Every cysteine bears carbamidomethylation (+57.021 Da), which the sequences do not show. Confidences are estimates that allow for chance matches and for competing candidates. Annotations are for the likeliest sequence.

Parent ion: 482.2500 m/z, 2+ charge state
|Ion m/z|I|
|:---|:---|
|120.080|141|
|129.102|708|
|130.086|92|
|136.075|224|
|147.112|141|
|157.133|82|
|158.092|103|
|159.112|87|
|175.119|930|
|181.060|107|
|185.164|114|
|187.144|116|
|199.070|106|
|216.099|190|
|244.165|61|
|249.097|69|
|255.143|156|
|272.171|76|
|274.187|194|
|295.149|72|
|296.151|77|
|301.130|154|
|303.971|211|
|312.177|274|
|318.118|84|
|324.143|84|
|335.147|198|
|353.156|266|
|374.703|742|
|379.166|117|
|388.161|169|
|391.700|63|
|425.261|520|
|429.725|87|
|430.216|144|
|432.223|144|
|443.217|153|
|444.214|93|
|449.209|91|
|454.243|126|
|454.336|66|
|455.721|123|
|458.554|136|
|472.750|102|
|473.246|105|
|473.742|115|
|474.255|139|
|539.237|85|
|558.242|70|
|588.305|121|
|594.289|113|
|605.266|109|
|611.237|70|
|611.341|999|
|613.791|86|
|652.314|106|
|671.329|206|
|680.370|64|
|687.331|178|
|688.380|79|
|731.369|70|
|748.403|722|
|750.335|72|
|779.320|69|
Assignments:
m/z 175.119: y1
m/z 312.177: y2
m/z 425.261: y3
m/z 611.341: y4
m/z 748.403: y5
m/z 374.703: y5++
m/z 216.099: b2
m/z 353.156: b3
m/z 539.237: b4
m/z 652.314: b5
m/z 158.092: y1-NH3
m/z 295.149: y2-NH3
m/z 731.369: y5-NH3
m/z 430.216: y6-NH3++
m/z 199.070: b2-NH3
m/z 335.147: b3-H2O
m/z 473.246: precursor-H2O++
m/z 296.151: int HW-CO
m/z 324.143: int HW
Putative peptide: SQHWLHR [99%]
Formula: C43H62N16O10; Monoisotopic mass: 962.4835 Da; Bonds covered: 5 of 6; Protein: G-patch domain and KOW motifs-containing protein (GPKOW, Q92917); Protein's organism: Homo sapiens; Neutral mass: 962.485 Da

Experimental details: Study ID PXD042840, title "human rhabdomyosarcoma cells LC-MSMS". Sample origin: Homo sapiens. The sample: run type: blank. The digesting enzyme was trypsin. Acquisition details: instrument Q Exactive HF, fragmentation HCD.